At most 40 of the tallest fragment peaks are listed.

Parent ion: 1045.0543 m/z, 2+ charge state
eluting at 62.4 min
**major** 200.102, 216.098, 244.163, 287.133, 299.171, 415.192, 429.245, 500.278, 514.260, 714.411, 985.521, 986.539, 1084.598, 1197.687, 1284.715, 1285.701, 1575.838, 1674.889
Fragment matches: 200.102 is QA internal, 216.098 is b2, 244.163 is y2, 287.133 is b3, 299.171 is AQV internal, 415.192 is b4, 429.245 is y4, 500.278 is y5, 514.260 is b5, 714.411 is y7, 985.521 is y10, 1084.598 is y11, 1197.687 is y12, 1284.715 is y13, 1575.838 is y15, 1674.889 is y16
Candidate: SQAQVYQSIVEAATLANAPK (99%)
Mods: none | Calculated mass: 2088.0851 Da | Mass error: +4.3 ppm | Backbone bonds with an ion: 12 of 19 | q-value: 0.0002 | Protein: General negative regulator of transcription subunit 1 (CDC39, P25655) | Position in protein: 733-752

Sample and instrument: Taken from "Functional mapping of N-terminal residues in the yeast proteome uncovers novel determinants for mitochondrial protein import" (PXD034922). The sample was obtained from Saccharomyces cerevisiae. Sample conditions: strain: BY4741; material: cells; genotype: ARD1-protein A tagged; treatment: bait Ard1p (NatA); extract: IgG affinity purification of translating ribosomes (sel-TRAP). The peptides result from digestion with trypsin. The peptide ions were fragmented by HCD; the mass spectrometer was Q Exactive.